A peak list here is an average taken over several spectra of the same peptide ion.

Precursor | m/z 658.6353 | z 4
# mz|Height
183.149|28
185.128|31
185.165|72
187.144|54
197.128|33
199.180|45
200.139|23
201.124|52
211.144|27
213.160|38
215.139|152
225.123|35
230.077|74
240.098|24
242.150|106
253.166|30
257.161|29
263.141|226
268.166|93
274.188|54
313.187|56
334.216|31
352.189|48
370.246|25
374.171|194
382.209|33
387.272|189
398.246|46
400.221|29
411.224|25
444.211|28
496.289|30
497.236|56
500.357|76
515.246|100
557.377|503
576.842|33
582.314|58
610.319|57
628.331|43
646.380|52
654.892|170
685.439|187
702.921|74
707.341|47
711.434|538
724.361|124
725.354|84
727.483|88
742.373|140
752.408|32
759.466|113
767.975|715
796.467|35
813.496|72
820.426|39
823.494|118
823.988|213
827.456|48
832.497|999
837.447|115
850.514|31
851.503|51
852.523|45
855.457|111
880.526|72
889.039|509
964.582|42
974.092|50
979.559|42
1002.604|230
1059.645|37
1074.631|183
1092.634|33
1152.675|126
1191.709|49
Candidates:
- ATINDIGGILELIRPLEQQGILVR (99%)
Intensity explained: 79%
Protein match: Amino-acid acetyltransferase (argA, P0A6C5)
Order taken from the database: A1-N4, P15-E17, V23-R24
Labelled peaks:
m/z 183.149: internal PL-28
m/z 185.165: internal LV-28
m/z 187.144: internal TI-28
m/z 197.128: internal TI-18
m/z 211.144: internal PL
m/z 213.160: internal LV
m/z 215.139: internal TI
m/z 230.077: internal ND
m/z 257.161: y2-17
m/z 268.166: b3-18
m/z 274.188: y2
m/z 370.246: y3-17
m/z 382.209: b4-18
m/z 387.272: y3
m/z 400.221: b4
m/z 444.211: internal TIND
m/z 496.289: internal RPLE
m/z 497.236: b5-18
m/z 500.357: y4
m/z 515.246: b5
m/z 557.377: y5
m/z 576.842: y10(2+)
m/z 610.319: b6-18
m/z 628.331: b6
m/z 646.380: y11-17(2+)
m/z 654.892: y11(2+)
m/z 685.439: y6
m/z 702.921: y12-17(2+)
m/z 711.434: y12(2+)
m/z 724.361: b8-18
m/z 725.354: b8-17
m/z 742.373: b8
m/z 759.466: y13-17(2+)
m/z 767.975: y13(2+)
m/z 796.467: y7-17
m/z 813.496: y7
m/z 823.494: y14-18(2+)
m/z 823.988: y14-17(2+)
m/z 827.456: a9
m/z 832.497: y14(2+)
m/z 837.447: b9-18
m/z 855.457: b9
m/z 880.526: y15-17(2+)
m/z 889.039: y15(2+)
m/z 974.092: y17(2+)
m/z 1002.604: y18(2+)
m/z 1152.675: y10

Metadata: The sample was obtained from Escherichia coli. Fragmented by HCD.